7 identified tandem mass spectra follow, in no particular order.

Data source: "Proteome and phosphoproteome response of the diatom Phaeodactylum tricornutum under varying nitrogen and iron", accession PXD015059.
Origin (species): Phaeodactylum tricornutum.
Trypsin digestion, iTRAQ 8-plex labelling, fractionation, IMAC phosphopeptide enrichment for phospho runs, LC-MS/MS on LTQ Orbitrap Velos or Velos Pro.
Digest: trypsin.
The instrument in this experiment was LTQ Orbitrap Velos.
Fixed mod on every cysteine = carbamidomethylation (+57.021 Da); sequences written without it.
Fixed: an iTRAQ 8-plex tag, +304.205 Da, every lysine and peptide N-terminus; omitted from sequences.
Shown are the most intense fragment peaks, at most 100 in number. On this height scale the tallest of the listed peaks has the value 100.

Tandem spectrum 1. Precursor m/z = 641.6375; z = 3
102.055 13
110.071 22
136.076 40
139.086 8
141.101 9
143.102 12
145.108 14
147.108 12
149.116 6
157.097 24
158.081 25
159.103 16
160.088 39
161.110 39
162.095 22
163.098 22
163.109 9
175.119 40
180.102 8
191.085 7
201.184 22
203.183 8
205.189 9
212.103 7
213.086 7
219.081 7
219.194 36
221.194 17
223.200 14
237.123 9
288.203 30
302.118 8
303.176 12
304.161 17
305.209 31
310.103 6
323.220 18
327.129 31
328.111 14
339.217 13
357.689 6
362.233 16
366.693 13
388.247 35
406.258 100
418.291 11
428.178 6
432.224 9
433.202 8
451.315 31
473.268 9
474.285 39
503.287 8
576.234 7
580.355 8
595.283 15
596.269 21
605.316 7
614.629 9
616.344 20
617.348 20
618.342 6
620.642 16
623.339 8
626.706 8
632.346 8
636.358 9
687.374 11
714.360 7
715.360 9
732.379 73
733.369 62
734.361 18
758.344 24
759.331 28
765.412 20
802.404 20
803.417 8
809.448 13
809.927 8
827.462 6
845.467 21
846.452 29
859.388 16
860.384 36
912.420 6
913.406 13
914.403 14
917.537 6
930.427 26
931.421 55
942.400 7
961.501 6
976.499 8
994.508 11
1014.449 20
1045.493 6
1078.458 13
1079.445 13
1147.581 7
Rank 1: TPNDLM(+15.99)ATYYEQ(+0.98)R
Estimated probability: 0.90
Precursor mass error: -6.6 ppm; Matched intensity: 33%
Ions assigned: 102.055 [immonium E], 136.076 [immonium Y], 175.119 [y1], 304.161 [y2], 327.129 [internal PND], 406.258 [b1], 433.202 [y3], 596.269 [y4], 617.348 [b3], 714.360 [b4-18], 715.360 [b4-17], 732.379 [b4], 759.331 [y5], 827.462 [b5-18], 845.467 [b5], 860.384 [y6], 913.406 [y7-18], 914.403 [y7-17], 931.421 [y7], 1014.449 [y8-64], 1078.458 [y8], 1147.581 [b8-17]

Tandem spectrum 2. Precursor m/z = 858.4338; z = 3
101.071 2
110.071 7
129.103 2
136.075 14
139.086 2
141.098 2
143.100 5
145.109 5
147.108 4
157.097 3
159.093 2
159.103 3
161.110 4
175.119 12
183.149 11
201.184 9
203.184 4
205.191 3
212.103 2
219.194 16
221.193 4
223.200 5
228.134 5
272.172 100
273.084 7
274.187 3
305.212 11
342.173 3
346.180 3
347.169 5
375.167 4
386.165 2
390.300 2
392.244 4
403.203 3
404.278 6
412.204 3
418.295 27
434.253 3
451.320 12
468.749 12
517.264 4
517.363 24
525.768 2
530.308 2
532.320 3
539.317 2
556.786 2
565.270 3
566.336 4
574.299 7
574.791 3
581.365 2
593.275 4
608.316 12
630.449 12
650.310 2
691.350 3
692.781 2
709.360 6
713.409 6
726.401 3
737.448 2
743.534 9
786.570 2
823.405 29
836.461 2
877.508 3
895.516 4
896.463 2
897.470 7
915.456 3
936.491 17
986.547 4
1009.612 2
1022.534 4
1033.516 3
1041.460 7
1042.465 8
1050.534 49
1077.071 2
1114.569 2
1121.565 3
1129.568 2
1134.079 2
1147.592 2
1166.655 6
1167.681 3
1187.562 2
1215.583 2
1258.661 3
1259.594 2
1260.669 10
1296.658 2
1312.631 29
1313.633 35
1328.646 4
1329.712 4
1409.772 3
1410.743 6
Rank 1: SSETNLNPLPGGYFAYLGDPR selected as M+1
Estimated probability: 0.99
Matched intensity: 49%
Ions assigned: 136.075 [immonium Y], 175.119 [y1], 212.103 [internal NP], 228.134 [internal NL], 272.172 [y2], 305.212 [whole tag], 375.167 [internal PGGY], 392.244 [b1], 593.275 [internal PGGYFA], 608.316 [b3], 691.350 [b4-18], 709.360 [b4], 823.405 [b5], 936.491 [b6], 1022.534 [a7], 1033.516 [b7-17], 1050.534 [b7], 1129.568 [b8-18], 1147.592 [b8], 1215.583 [y11], 1260.669 [b9], 1312.631 [y12], 1313.633 [y12 13C]

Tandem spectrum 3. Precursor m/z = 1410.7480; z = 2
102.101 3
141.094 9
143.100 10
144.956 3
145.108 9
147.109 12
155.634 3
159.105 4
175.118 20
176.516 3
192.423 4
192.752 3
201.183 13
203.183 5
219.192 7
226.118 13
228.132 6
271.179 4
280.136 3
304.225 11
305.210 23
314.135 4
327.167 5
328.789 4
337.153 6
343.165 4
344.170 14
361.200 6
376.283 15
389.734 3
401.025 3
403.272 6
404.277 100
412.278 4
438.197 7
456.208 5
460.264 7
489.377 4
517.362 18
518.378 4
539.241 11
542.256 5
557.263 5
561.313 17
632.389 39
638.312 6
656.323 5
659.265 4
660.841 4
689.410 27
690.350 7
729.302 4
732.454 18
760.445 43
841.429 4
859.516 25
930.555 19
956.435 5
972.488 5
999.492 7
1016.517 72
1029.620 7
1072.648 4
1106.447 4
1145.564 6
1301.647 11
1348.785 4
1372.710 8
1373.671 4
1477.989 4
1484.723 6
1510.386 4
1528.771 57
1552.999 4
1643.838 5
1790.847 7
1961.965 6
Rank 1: VLDGAVAVFDGVAGVEPQTETVWR selected as M+1
Estimated probability: 0.99
Matched intensity: 71%
Ions assigned: 175.118 [y1], 226.118 [internal PQ], 228.132 [internal GAV], 305.210 [whole tag], 327.167 [internal PQT], 344.170 [y2-17], 361.200 [y2], 376.283 [a1], 404.277 [b1], 456.208 [internal EPQT], 460.264 [y3], 489.377 [a2], 517.362 [b2], 561.313 [y4], 632.389 [b3], 656.323 [internal PQTETV], 689.410 [b4], 690.350 [y5], 732.454 [a5], 760.445 [b5], 859.516 [b6], 930.555 [b7], 972.488 [y18-17^2], 999.492 [y8-17], 1016.517 [y8], 1029.620 [b8], 1145.564 [y9], 1301.647 [y11], 1528.771 [y14], 1790.847 [y16]

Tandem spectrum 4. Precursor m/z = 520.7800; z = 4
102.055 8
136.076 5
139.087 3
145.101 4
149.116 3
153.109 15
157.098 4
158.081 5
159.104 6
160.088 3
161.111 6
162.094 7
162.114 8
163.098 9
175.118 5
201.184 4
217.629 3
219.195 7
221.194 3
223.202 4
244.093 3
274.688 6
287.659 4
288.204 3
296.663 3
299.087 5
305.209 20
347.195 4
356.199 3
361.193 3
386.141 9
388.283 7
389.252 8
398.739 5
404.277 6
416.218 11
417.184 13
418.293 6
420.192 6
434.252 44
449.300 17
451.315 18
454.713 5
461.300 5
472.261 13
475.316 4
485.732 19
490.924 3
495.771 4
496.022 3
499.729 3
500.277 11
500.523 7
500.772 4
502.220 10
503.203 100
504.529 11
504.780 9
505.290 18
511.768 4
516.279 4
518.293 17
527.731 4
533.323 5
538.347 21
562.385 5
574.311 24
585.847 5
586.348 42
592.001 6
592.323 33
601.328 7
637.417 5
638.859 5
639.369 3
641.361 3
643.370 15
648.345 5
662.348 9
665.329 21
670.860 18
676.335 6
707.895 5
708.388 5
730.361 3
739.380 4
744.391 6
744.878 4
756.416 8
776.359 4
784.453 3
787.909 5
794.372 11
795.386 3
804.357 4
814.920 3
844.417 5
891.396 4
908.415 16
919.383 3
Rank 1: EASFKNEM(+15.99)ETLR selected as M+1
Estimated probability: 0.99
Matched intensity: 42%
Ions assigned: 102.055 [immonium E], 175.118 [y1], 288.204 [y2], 389.252 [y3], 434.252 [b1], 454.713 [y7^2], 500.277 [y4-18], 504.529 [p-64^4], 504.780 [p-64^4 13C], 505.290 [b2], 516.279 [p-17^4], 518.293 [y4], 574.311 [b3-18], 586.348 [b5^2], 592.323 [b3], 601.328 [y5-64], 638.859 [y8-64^2], 643.370 [b6^2], 662.348 [y8-17^2], 665.329 [y5], 670.860 [y8^2], 707.895 [b7^2], 739.380 [b4], 744.391 [y9^2], 776.359 [y6-18], 787.909 [y10^2], 794.372 [y6], 814.920 [y11-17^2], 844.417 [y7-64], 891.396 [y7-17], 908.415 [y7]

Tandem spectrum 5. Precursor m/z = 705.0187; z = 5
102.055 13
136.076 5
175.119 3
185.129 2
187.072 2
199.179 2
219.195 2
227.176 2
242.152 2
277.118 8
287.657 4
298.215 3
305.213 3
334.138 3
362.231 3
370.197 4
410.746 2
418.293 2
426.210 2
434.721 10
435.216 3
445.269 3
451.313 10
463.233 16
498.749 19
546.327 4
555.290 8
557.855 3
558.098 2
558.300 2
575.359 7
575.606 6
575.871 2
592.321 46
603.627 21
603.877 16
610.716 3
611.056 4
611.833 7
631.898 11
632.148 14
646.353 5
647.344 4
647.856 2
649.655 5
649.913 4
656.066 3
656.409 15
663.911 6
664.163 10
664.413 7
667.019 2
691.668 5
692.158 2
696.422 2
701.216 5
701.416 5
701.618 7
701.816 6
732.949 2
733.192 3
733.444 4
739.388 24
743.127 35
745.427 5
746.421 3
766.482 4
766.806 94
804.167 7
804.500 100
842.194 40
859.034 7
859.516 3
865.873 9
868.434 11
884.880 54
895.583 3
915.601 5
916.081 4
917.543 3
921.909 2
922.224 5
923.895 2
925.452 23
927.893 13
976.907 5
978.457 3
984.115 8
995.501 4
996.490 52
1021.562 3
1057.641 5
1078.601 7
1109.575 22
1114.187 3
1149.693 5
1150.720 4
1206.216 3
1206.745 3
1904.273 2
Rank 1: GTEFEGAIIALFHLLITRSNKIQALR selected as M+1
Estimated probability: 0.99
Matched intensity: 67%
Ions assigned: 102.055 [immonium E], 175.119 [y1], 185.129 [internal AI], 187.072 [internal EG], 199.179 [internal II-28], 227.176 [internal II], 277.118 [internal EF], 305.213 [whole tag], 334.138 [internal FEG], 362.231 [b1], 445.269 [b2-18], 592.321 [b3], 610.716 [y13^3], 611.056 [y13^3 13C], 656.409 [y14^3], 701.216 [p-18^5], 701.416 [p-17^5], 701.618 [p-17^5 13C], 701.816 [p-17^5 13C2], 739.388 [b4], 743.127 [y16^3], 766.806 [y17^3], 804.500 [y18^3], 842.194 [y19^3], 859.034 [y12^2], 865.873 [y20^3], 868.434 [b5], 884.880 [y21^3], 925.452 [b6], 927.893 [y22^3], 976.907 [y23^3], 984.115 [y14^2], 996.490 [b7], 1057.641 [y15^2], 1109.575 [b8], 1114.187 [y16^2], 1149.693 [y17^2]

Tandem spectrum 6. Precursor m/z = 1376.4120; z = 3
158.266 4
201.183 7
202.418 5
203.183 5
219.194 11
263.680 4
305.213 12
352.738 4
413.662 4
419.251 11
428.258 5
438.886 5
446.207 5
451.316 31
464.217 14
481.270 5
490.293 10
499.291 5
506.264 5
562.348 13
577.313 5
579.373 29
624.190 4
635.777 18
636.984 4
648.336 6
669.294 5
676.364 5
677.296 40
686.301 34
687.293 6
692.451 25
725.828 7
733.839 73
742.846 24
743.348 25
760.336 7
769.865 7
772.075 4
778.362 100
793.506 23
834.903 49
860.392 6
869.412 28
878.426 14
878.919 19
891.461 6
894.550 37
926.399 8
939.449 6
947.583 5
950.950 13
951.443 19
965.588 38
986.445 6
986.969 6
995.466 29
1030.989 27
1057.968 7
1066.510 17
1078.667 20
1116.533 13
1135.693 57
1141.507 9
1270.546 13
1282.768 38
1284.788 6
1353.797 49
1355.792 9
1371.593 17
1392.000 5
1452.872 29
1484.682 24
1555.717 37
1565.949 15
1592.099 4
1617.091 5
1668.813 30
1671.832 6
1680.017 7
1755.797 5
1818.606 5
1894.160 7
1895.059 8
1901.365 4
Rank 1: NASSDM(+15.99)TNETLAISYAAAVGSALLVAFGLATTIQK selected as M+3
Estimated probability: 0.99
Matched intensity: 41%
Ions assigned: 305.213 [whole tag], 419.251 [b1], 451.316 [y1], 490.293 [b2], 562.348 [y2-17], 579.373 [y2], 692.451 [y3], 793.506 [y4], 894.550 [y5], 965.588 [y6], 1078.667 [y7], 1135.693 [y8], 1141.507 [b8], 1270.546 [b9], 1282.768 [y9], 1353.797 [y10], 1371.593 [b10], 1452.872 [y11], 1484.682 [b11], 1555.717 [b12], 1565.949 [y12], 1668.813 [b13]

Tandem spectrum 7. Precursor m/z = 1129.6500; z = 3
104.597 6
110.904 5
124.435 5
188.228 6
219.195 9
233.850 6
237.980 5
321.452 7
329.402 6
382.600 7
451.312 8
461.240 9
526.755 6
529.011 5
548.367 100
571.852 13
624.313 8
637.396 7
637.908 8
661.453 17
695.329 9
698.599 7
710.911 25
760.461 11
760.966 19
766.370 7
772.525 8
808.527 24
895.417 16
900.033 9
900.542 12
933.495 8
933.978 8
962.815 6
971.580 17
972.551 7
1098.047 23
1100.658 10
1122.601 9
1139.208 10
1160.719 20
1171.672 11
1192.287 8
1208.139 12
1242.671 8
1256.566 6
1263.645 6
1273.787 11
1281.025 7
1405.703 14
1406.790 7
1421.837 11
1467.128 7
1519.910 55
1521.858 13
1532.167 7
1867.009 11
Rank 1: IQLISTTVLM(+15.99)VPSIYYAAEYFLPK selected as M+2
Estimated probability: 0.90
Matched intensity: 41%
Ions assigned: 451.312 [y1], 461.240 [internal TVLM(+15.99)], 548.367 [y2], 661.453 [y3], 772.525 [b4], 808.527 [y4], 933.495 [y13^2], 971.580 [y5], 1160.719 [b8], 1171.672 [y7], 1273.787 [b9], 1519.910 [b11]